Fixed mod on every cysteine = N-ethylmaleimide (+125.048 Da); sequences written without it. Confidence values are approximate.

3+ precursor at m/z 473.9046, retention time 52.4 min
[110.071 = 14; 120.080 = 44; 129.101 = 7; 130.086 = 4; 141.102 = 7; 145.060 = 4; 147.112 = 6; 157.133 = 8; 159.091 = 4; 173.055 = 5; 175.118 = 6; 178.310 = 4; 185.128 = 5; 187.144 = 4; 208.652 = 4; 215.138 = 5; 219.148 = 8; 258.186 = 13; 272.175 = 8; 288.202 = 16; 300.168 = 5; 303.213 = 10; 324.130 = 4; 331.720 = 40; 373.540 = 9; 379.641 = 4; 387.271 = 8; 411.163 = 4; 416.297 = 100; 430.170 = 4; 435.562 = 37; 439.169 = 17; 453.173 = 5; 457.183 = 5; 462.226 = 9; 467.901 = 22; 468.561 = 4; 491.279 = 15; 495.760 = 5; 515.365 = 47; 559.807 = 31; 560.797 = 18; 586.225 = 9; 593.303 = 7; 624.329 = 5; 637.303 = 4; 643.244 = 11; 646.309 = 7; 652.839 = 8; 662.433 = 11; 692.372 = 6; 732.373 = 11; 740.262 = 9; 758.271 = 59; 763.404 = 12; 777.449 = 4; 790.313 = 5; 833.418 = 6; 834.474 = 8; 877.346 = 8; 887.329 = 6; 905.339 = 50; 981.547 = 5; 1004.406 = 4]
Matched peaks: 147.11 = y1, 303.21 = y2, 416.30 = y3, 208.65 = y3^2, 515.37 = y4, 258.19 = y4^2, 662.43 = y5, 331.72 = y5^2, 834.47 = y7, 981.55 = y8, 491.28 = y8^2, 559.81 = y9^2, 373.54 = y9^3, 624.33 = y10^2, 652.84 = y11^2, 435.56 = y11^3, 173.06 = b2, 586.23 = b5, 643.24 = b6, 758.27 = b7, 379.64 = b7^2, 905.34 = b8, 453.17 = b8^2, 1004.41 = b9, 637.30 = b11^2, 129.10 = y1-H2O, 130.09 = y1-NH3, 740.26 = b7-H2O, 887.33 = b8-H2O, 145.06 = a2, 877.35 = a8, 467.90 = prec-H2O^3, 324.13 = internal GEH, 457.18 = internal HFGD, 110.07 = immonium H, 120.08 = immonium F
Possible peptides:
1) DGEHFGDFVIRK	0.99
Modified residues: none
Share of listed intensity explained: 75%
Precursor neutral mass: 1418.692 Da

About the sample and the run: The study's record names Yarrowia lipolytica and Rhodotorula toruloides. Conditions of this sample: strain: IFO0880; material: cells; method: label-free data-dependent acquisition, Orbitrap Fusion Lumos. The proteins were cleaved with trypsin. The data were collected using HCD fragmentation.